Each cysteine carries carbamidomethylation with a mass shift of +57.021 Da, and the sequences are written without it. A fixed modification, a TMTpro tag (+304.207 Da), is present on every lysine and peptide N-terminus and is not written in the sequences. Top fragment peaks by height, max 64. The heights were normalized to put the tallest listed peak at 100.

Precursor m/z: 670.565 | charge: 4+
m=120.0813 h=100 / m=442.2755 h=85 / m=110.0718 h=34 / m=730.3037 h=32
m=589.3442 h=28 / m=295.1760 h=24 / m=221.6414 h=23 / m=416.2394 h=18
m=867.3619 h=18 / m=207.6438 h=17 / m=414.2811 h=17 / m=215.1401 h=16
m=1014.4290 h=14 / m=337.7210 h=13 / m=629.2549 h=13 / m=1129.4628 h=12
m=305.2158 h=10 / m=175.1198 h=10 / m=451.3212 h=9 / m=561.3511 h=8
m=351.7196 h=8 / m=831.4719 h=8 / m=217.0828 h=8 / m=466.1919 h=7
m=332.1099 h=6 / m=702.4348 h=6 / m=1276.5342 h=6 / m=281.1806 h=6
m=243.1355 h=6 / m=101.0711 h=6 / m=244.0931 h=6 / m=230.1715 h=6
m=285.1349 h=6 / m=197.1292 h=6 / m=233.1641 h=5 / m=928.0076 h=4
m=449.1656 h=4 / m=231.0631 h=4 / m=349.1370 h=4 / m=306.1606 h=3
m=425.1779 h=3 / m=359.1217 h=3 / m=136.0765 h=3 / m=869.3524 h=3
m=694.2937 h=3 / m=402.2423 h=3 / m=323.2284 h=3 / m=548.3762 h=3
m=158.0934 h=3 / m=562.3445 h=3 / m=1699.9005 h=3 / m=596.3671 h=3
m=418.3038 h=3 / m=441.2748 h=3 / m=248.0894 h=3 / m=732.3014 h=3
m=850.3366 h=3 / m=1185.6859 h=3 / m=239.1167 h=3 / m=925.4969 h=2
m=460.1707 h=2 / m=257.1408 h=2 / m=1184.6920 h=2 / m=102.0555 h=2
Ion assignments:
175.1198: y1
306.1606: y2
466.1919: y3
629.2549: y4
730.3037: y5
867.3619: y6
1014.4290: y7
1129.4628: y8
1276.5342: y9
442.2755: b1
221.6414: b1++
589.3442: b2
295.1760: b2++
702.4348: b3
351.7196: b3++
831.4719: b4
416.2394: b4++
158.0934: y1-NH3
449.1656: y3-NH3
850.3366: y6-NH3
425.1779: y6-H2O++
414.2811: a1
561.3511: a2
197.1292: internal-IT-H2O
215.1401: internal-IT
217.0828: internal-TD
231.0631: internal-DD
239.1167: internal-HT
243.1355: internal-IE
244.0931: internal-DQ
257.1408: internal-FH-CO
285.1349: internal-FH
332.1099: internal-TDD
359.1217: internal-DDQ
460.1707: internal-TDDQ
101.0711: immonium Q
102.0555: immonium E
110.0718: immonium H
120.0813: immonium F
136.0765: immonium Y
305.2158: cleaved tag
Likeliest peptide: HFIEITDDQFDFHTYCMR (65%); else HFLEITDDQFDFHTYCMR (30%)
Mass alone cannot separate the I and L versions.

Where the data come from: The biological material was derived from Mus musculus. Recorded for this sample: material: medial prefrontal cortex. Cleaved with trypsin. Spectra were acquired on Orbitrap Fusion Lumos.